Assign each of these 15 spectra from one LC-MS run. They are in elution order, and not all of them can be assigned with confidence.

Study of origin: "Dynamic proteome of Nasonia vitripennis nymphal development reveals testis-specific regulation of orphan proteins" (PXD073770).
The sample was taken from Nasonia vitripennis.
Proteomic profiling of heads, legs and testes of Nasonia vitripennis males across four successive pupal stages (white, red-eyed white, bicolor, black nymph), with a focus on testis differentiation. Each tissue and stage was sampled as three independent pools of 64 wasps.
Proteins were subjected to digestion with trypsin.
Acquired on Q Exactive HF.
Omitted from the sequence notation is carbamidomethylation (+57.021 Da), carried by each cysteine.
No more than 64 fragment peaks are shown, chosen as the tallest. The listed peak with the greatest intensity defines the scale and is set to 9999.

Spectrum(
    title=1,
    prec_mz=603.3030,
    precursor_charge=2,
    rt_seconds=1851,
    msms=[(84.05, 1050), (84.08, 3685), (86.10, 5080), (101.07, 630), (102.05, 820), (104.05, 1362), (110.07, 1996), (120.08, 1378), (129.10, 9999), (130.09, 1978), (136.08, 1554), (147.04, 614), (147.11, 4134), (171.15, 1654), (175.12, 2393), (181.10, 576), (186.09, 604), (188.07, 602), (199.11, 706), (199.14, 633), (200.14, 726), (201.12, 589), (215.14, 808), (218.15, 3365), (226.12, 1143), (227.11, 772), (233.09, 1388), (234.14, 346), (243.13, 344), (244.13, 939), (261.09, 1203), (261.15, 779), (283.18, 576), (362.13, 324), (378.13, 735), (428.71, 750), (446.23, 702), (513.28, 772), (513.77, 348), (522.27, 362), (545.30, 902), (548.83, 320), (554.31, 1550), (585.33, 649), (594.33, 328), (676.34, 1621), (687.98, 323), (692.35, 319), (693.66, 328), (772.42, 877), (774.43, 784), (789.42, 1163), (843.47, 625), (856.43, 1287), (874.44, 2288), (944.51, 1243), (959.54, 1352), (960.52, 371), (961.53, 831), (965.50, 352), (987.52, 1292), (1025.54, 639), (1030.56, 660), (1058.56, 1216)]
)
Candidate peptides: not identified
Neutral mass: 1204.591 Da

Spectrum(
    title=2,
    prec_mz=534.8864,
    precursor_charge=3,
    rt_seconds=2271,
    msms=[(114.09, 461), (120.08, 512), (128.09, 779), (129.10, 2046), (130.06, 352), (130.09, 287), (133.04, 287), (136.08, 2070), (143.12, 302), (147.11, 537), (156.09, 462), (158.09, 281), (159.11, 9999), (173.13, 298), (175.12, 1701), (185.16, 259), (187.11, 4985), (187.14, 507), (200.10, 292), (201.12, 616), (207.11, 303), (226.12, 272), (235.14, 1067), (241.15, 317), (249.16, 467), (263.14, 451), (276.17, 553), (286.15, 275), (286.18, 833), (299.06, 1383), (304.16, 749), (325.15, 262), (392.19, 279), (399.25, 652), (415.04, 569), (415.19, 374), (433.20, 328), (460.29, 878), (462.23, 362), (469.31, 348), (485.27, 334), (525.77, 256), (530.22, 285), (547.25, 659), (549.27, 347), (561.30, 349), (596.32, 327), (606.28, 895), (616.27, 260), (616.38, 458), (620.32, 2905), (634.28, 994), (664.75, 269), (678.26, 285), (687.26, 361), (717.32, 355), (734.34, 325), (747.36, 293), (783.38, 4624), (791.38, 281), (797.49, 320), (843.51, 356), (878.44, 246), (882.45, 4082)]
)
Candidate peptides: not identified
Neutral mass: 1601.637 Da

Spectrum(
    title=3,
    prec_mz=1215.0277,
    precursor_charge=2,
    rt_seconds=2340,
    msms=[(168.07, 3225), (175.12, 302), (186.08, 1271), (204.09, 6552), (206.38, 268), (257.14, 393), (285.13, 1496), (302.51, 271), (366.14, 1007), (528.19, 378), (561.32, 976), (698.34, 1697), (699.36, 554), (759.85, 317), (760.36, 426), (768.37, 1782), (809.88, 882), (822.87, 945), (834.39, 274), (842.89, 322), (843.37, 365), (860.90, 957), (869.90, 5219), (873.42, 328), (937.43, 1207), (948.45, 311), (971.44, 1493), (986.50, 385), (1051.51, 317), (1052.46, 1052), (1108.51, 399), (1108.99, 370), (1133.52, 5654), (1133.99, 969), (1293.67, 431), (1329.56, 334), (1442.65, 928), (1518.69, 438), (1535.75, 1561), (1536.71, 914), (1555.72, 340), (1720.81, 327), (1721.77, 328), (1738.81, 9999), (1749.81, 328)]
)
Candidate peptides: unassigned
Neutral mass: 2428.041 Da

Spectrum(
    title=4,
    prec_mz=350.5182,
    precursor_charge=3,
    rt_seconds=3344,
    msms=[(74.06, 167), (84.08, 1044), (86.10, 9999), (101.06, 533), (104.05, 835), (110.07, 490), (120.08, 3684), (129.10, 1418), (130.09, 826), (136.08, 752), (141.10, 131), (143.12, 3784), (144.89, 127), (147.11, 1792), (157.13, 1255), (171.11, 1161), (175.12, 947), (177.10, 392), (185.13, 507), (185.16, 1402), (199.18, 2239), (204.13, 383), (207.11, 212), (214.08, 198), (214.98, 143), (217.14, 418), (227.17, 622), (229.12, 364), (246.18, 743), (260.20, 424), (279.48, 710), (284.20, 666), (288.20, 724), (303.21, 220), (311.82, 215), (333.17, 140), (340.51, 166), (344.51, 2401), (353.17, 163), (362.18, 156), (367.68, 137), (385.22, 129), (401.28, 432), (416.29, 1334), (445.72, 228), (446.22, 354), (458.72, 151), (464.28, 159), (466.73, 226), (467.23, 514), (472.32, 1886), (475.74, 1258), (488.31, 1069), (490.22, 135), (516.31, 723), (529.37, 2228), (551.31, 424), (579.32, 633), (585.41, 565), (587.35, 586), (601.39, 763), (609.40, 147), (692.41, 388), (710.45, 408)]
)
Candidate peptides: no confident match
Neutral mass: 1048.533 Da

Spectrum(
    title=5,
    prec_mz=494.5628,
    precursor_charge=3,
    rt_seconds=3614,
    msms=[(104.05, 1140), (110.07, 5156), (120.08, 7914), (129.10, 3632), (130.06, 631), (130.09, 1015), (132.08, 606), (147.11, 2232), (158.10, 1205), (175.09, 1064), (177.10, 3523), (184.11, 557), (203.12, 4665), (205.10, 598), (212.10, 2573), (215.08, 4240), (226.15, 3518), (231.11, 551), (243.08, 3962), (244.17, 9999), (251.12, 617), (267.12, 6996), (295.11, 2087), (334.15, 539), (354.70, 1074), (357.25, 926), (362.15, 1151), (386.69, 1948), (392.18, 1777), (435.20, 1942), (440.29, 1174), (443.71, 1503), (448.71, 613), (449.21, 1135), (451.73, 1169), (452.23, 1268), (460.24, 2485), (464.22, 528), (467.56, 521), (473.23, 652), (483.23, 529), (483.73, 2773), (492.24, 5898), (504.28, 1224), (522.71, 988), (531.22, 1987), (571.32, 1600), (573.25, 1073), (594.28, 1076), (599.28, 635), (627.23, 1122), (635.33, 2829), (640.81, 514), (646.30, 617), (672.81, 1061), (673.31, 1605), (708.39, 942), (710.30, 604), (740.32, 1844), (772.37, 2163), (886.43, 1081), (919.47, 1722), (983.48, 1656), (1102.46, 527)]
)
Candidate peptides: {"M[Oxidation]FGFPNHMM[Oxidation]LPK": "probable, 95%"}
Neutral mass: 1480.667 Da
Annotation:
| m/z | ion |
|---|---|
| 147.11 | y1 |
| 244.17 | y2 |
| 357.25 | y3 |
| 504.28 | y4 |
| 635.33 | y5 |
| 772.37 | y6 |
| 386.69 | y6 2+ |
| 886.43 | y7 |
| 443.71 | y7 2+ |
| 983.48 | y8 |
| 492.24 | y8 2+ |
| 594.28 | y10 2+ |
| 295.11 | b2 |
| 710.30 | b6 |
| 129.10 | y1-H2O |
| 130.09 | y1-NH3 |
| 226.15 | y2-H2O |
| 440.29 | y4-CH4SO |
| 571.32 | y5-CH4SO |
| 354.70 | y6-CH4SO 2+ |
| 435.20 | y7-NH3 2+ |
| 460.24 | y8-CH4SO 2+ |
| 483.73 | y8-NH3 2+ |
| 231.11 | b2-CH4SO |
| 646.30 | b6-CH4SO |
| 267.12 | a2 |
| 473.23 | precursor-CH4SO 3+ |
| 177.10 | int FG-CO |
| 184.11 | int PN-CO |
| 205.10 | int FG |
| 212.10 | int PN |
| 627.23 | int PNHMM[Oxidation] |
| 740.32 | int PNHMM[Oxidation]L |
| 104.05 | imm M |
| 110.07 | imm H |
| 120.08 | imm F |

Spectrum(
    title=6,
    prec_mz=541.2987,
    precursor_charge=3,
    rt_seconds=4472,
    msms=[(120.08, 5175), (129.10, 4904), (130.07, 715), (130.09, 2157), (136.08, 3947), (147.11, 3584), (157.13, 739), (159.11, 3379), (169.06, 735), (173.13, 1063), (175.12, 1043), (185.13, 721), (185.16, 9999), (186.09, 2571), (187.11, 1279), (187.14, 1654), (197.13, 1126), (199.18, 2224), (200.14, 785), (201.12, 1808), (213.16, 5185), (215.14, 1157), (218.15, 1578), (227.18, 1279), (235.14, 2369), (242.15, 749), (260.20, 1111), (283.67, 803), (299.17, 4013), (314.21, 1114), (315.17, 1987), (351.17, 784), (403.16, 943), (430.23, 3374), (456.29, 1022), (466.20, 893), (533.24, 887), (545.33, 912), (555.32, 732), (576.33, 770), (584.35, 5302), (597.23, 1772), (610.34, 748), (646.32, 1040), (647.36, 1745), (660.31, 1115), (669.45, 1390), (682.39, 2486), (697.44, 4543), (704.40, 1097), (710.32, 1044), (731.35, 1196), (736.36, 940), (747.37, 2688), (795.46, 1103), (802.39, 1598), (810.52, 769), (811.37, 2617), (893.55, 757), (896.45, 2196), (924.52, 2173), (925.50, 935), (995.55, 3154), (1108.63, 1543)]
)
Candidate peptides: none found
Neutral mass: 1620.874 Da
A peptide near this m/z would explain some peaks: IVIGQLAEIHADVLK, charge 3, m/z 540.32; its peaks: y1 147.11, b2 213.16, y2 260.20, y5 545.33, y6 682.39, y8 924.52, y9 995.55, y10 1108.63

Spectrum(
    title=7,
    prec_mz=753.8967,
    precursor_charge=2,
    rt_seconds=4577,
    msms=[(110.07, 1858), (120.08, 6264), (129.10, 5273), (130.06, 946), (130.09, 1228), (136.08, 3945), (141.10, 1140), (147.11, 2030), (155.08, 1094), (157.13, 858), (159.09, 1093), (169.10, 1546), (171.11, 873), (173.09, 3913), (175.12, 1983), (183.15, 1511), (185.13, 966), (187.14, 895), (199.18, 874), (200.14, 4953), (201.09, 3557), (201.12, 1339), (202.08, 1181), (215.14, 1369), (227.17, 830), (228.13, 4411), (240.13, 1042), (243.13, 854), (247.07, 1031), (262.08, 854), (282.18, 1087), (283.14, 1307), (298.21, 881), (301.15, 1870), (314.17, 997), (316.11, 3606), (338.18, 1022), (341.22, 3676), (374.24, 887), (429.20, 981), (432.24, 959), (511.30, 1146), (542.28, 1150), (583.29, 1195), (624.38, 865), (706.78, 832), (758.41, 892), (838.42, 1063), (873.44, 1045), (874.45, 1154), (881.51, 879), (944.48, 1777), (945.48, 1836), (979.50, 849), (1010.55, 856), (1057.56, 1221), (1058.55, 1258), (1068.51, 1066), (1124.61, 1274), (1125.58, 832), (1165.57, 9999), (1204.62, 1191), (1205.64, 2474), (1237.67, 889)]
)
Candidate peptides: none found
Neutral mass: 1505.779 Da

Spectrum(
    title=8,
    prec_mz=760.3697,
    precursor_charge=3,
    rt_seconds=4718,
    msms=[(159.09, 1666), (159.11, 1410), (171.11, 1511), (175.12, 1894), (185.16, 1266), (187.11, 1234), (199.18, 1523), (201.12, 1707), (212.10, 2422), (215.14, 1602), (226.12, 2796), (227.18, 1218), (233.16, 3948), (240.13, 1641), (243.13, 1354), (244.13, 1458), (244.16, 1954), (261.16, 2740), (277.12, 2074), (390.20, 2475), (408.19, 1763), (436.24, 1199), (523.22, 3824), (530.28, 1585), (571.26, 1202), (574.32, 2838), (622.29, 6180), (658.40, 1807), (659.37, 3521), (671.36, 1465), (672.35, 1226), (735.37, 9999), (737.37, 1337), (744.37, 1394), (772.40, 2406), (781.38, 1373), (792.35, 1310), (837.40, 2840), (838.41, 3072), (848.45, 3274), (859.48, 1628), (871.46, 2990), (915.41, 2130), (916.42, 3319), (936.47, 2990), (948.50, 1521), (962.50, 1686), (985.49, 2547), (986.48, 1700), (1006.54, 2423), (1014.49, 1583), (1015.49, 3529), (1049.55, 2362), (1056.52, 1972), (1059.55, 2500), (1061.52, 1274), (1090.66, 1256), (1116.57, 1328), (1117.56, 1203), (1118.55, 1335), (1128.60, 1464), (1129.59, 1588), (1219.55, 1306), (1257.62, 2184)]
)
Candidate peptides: unknown
Neutral mass: 2278.087 Da

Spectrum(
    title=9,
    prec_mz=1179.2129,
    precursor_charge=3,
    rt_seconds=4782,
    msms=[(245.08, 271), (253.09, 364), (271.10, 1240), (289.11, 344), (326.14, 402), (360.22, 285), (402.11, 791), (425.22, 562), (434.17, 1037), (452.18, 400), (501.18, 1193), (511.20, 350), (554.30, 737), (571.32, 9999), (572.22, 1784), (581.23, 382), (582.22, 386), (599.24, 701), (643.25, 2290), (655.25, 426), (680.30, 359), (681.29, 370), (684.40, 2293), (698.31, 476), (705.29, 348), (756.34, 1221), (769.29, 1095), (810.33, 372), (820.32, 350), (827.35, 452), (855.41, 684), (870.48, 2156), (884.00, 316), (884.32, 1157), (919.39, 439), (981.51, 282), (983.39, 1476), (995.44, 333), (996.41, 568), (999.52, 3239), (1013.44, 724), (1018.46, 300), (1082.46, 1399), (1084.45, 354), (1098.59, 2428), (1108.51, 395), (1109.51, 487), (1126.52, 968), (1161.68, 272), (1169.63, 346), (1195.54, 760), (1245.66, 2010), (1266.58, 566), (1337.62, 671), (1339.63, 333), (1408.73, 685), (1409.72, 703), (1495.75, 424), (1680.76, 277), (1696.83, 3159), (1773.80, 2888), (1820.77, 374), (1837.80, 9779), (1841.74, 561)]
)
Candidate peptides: none found
Neutral mass: 3534.617 Da

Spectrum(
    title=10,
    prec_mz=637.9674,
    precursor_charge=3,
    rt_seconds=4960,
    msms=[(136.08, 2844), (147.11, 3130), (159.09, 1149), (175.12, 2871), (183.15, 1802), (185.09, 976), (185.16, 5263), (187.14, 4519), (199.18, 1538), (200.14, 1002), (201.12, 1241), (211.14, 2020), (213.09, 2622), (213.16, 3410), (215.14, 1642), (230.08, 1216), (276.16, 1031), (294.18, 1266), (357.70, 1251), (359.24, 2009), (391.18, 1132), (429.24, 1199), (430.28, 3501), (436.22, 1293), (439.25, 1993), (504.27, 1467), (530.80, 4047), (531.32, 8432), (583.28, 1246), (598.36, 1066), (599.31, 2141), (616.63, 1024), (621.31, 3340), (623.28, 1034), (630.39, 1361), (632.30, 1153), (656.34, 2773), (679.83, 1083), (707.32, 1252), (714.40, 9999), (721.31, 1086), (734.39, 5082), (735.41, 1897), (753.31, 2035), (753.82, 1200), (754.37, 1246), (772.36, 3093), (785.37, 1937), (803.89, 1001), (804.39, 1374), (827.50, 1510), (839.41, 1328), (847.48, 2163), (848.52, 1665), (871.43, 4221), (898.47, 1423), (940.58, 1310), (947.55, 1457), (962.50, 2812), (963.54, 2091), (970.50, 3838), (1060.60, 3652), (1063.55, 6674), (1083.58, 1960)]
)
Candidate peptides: unknown
Neutral mass: 1910.880 Da
A peptide near this m/z would explain some peaks: KQEWEAVVLIPLIDEK, charge 3, m/z 637.36; its peaks: y1 147.11, y2 276.16, y4 504.27, y6 714.40, b6 772.36, b7 871.43, b8 970.50, b9 1083.58

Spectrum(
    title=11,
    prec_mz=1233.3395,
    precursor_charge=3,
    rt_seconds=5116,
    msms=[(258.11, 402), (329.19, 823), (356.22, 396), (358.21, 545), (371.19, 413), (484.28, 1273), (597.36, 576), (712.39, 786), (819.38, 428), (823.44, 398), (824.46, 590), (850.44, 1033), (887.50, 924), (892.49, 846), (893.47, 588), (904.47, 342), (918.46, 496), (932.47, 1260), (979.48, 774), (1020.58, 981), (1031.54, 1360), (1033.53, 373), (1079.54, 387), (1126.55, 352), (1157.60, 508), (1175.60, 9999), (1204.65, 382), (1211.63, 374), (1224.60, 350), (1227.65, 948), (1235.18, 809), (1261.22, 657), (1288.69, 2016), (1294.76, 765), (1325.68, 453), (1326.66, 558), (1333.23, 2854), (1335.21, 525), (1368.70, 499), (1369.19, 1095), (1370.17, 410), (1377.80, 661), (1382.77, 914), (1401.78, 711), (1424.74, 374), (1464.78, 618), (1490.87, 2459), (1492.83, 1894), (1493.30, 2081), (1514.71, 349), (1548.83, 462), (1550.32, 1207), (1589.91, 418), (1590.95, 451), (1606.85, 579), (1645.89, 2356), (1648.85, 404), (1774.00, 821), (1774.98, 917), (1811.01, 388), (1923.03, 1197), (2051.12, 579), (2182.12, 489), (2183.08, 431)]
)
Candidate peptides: not identified
Neutral mass: 3696.997 Da

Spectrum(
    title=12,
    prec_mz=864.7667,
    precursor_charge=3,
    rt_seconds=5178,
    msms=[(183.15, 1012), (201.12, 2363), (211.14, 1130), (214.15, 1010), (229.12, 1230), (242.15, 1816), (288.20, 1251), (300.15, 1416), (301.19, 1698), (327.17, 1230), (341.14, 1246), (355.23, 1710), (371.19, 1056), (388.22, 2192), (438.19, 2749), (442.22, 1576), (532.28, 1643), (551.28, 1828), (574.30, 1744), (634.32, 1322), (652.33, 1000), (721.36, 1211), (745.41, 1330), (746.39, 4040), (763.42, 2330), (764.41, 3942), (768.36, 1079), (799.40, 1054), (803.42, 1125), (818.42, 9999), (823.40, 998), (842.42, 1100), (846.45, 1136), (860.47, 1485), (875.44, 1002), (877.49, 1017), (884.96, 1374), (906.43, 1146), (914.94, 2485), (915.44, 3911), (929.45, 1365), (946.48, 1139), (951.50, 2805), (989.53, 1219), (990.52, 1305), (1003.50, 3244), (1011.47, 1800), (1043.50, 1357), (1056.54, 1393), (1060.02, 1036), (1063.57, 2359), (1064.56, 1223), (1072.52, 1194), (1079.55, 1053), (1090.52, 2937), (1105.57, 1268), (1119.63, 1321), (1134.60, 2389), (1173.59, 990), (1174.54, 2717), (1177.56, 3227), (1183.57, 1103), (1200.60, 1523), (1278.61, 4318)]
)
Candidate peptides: unidentified
Neutral mass: 2591.278 Da
A peptide near this m/z would explain some peaks: QLLFNFPPDQITSSGQPFWSGPK, charge 3, m/z 864.44; its peaks: b2 242.15, y3 301.19, b3 355.23, y4 388.22, y5 574.30, b6 763.42, y7 818.42, b7 860.47, y8 946.48, y9 1003.50, y10 1090.52, y11 1177.56, y12 1278.61

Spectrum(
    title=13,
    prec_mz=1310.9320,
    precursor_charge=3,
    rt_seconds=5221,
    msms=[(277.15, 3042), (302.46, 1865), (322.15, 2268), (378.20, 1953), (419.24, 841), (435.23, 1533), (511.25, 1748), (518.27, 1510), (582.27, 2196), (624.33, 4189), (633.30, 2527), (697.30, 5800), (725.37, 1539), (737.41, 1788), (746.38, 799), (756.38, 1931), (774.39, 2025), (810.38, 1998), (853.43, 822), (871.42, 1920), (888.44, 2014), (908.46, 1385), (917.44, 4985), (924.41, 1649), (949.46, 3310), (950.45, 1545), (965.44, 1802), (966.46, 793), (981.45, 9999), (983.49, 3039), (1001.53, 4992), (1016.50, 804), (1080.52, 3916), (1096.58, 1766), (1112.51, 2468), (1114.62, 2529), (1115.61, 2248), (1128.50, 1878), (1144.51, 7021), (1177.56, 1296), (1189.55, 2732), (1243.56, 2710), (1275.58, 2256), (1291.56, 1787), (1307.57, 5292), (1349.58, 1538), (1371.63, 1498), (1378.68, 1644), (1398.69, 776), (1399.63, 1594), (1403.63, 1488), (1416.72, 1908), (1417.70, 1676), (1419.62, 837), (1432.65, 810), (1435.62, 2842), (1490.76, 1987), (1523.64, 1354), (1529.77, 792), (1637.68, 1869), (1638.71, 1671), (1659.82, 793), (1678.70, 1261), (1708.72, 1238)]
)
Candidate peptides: no confident match
Neutral mass: 3929.774 Da

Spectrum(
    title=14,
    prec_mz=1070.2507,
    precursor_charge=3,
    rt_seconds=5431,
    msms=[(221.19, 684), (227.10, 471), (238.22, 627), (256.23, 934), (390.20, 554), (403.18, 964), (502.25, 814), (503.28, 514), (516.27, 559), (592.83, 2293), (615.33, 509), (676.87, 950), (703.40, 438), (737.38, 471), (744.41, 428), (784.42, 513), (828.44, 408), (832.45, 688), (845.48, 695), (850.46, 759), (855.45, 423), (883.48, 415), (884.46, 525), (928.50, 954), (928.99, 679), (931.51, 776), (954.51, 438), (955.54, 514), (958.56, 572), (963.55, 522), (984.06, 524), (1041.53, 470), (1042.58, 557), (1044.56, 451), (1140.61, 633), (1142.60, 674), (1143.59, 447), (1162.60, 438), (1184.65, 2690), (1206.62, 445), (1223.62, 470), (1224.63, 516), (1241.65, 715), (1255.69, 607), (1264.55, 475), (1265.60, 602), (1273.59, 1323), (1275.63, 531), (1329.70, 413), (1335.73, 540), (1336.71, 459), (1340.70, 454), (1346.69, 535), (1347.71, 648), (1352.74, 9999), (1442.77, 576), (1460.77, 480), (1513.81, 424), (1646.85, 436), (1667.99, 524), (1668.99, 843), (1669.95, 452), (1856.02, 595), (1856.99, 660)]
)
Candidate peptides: no reliable match
Neutral mass: 3207.730 Da
A peptide near this m/z would explain some peaks: ISSDIVTWALDKLAENVPAPELTQIINEK, charge 3, m/z 1069.91; its peaks: y3 390.20, b4 403.18, y4 503.28, b5 516.27, b6 615.33, y7 845.48, y8 958.56, y10 1184.65, y11 1255.69, b12 1329.70, y12 1352.74

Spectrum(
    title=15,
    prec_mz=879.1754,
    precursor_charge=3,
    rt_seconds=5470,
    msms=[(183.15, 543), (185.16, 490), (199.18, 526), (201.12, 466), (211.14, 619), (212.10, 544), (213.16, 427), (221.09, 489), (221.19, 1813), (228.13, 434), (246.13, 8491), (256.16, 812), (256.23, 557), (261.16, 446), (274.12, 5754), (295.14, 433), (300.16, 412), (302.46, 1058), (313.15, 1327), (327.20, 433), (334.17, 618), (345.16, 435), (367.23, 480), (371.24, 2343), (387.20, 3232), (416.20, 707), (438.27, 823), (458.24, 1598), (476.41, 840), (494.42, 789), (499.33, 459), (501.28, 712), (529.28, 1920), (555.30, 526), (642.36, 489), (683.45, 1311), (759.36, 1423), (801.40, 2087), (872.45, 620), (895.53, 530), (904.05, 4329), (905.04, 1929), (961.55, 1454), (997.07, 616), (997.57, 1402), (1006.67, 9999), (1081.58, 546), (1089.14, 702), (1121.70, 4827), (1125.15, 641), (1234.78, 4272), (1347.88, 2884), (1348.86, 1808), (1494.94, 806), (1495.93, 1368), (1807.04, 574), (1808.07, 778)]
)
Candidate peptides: no peptide assigned
Neutral mass: 2634.504 Da
A peptide near this m/z would explain some peaks: CILAALADPNTFLLDPLLALKPVR, charge 3, m/z 878.84; its peaks: b2 274.12, b3 387.20, y4 499.33, b5 529.28, b6 642.36, y9 1006.67, y10 1121.70, y11 1234.78, y12 1347.88, y13 1494.94